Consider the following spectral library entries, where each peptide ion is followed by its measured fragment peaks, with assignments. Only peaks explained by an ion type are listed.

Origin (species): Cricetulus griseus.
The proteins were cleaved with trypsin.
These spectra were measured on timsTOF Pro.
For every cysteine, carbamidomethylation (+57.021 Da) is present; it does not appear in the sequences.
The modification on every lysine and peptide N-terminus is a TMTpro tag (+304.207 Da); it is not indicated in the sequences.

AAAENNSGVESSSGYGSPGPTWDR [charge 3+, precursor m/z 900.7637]
136.077 324 imm. Y
376.251 53 b1
447.288 56 b2
476.223 55 y3
518.327 150 b3
640.294 52 y12^2+
647.369 243 b4
674.326 71 y5
731.341 111 y6
761.411 190 b5
828.399 999 y7
875.455 255 b6
915.429 148 y8
944.476 264 b7-H2O
962.486 361 b7
972.455 373 y9
1001.497 421 b8-H2O
1019.510 153 b8
1101.555 78 b9-NH3
1118.576 515 b9
1192.537 65 y11
1247.622 104 b10
1279.570 94 y12
1316.646 77 b11-H2O
Reliability: 90%